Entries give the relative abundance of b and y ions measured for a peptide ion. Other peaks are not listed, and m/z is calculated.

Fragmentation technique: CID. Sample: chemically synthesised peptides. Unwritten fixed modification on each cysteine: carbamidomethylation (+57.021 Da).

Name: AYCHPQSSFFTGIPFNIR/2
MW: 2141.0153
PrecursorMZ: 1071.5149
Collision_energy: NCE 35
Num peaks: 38
395.138 30 b3
402.246 30 y3
532.197 140 b4
539.724 30 b9(2+)
549.314 50 y4
629.250 80 b5
646.367 999 y5
748.835 20 b13(2+)
757.309 70 b6
759.451 60 y6
797.361 30 b14(2+)
805.920 110 y14(2+)
816.473 170 y7
844.341 60 b7
870.896 10 b15(2+)
874.449 160 y15(2+)
917.520 180 y8
927.917 110 b16(2+)
931.373 60 b8
954.465 230 y16(2+)
984.459 40 b17(2+)
1035.996 80 y17(2+)
1064.589 90 y9
1078.441 30 b9
1211.657 120 y10
1225.510 90 b10
1298.689 150 y11
1326.557 70 b11
1383.579 90 b12
1385.721 160 y12
1496.663 779 b13
1513.780 80 y13
1593.715 50 b14
1610.833 949 y14
1740.784 20 b15
1747.891 40 y15
1854.827 20 b16
1967.911 40 b17

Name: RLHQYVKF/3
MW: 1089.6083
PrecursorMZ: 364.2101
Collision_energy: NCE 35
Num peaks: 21
135.600 63 b2(2+)
166.086 536 y1
197.128 11 y3(2+)
204.129 210 b3(2+)
268.159 452 b4(2+)
270.192 189 b2
278.660 32 y4(2+)
294.181 273 y2
342.689 189 y5(2+)
349.690 494 b5(2+)
393.250 147 y3
399.224 210 b6(2+)
407.251 999 b3
411.219 116 y6(2+)
463.272 242 b7(2+)
467.761 21 y7(2+)
535.310 105 b4
556.313 242 y4
684.372 74 y5
698.373 63 b5
797.442 231 b6

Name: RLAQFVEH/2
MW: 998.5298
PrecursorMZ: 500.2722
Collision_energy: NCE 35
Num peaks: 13
156.077 280 y1
270.192 10 b2
285.119 120 y2
341.230 20 b3
358.216 10 b6(2+)
384.188 60 y3
469.288 150 b4
531.256 50 y4
616.357 130 b5
715.425 480 b6
730.352 20 y6
843.436 50 y7
844.468 999 b7

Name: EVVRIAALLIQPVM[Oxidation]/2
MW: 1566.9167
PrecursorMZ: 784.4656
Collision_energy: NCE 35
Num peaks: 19
265.122 50 y2
362.174 629 y3
490.233 370 y4
597.372 20 b5
603.317 270 y5
603.882 80 b11(2+)
652.408 20 b12(2+)
668.409 80 b6
701.943 50 b13(2+)
716.401 559 y6
739.446 90 b7
829.485 80 y7
852.530 759 b8
900.522 70 y8
965.614 460 b9
971.559 20 y9
1078.698 719 b10
1206.757 999 b11
1402.878 30 b13

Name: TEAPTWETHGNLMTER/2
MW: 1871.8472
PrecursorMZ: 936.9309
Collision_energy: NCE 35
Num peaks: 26
405.209 30 y3
536.250 60 y4
649.334 40 y5
669.310 10 b12(2+)
686.314 30 b6
687.317 90 y11(2+)
737.841 50 y12(2+)
763.377 50 y6
786.367 949 y13(2+)
815.357 30 b7
820.398 320 y7
821.886 999 y14(2+)
886.407 20 y15(2+)
916.405 20 b8
957.457 240 y8
1053.464 80 b9
1058.505 300 y9
1110.485 30 b10
1187.547 240 y10
1224.528 30 b11
1337.612 50 b12
1373.627 80 y11
1468.653 40 b13
1474.674 40 y12
1571.727 50 y13
1698.743 30 b15

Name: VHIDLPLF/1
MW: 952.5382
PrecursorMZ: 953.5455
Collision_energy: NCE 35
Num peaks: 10
350.219 60 b3
376.223 70 y3
465.246 240 b4
489.307 30 y4
578.330 999 b5
604.334 20 y5
675.382 100 b6
717.418 30 y6
788.466 450 b7
854.477 20 y7

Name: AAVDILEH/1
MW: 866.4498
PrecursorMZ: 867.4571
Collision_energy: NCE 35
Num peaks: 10
285.119 60 y2
357.177 110 b4
398.203 310 y3
470.261 320 b5
511.287 250 y4
583.345 410 b6
626.314 210 y5
712.388 999 b7
725.383 160 y6
796.420 120 y7

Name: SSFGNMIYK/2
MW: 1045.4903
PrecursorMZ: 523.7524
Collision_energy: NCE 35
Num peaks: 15
175.071 110 b2
310.176 190 y2
322.140 30 b3
379.161 30 b4
423.260 70 y3
436.720 999 y7(2+)
480.236 60 y8(2+)
493.204 20 b5
554.301 50 y4
624.245 20 b6
668.344 80 y5
725.365 500 y6
737.329 40 b7
872.433 599 y7
900.392 50 b8

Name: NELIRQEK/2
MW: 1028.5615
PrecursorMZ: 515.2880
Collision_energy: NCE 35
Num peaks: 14
244.093 702 b2
337.203 27 y5(2+)
357.177 729 b3
393.745 918 y6(2+)
404.214 81 y3
442.235 81 b7(2+)
458.267 405 y7(2+)
470.261 81 b4
560.315 756 y4
626.362 162 b5
673.399 999 y5
754.421 162 b6
786.483 972 y6
883.463 702 b7

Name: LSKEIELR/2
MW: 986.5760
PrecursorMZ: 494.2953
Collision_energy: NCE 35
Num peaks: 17
175.119 80 y1
201.123 50 b2
288.203 629 y2
329.218 70 b3
330.190 10 y5(2+)
394.237 999 y6(2+)
407.239 10 b7(2+)
417.246 180 y3
437.753 709 y7(2+)
458.261 230 b4
530.330 410 y4
571.345 80 b5
659.372 739 y5
700.388 310 b6
787.467 150 y6
813.472 50 b7
874.499 50 y7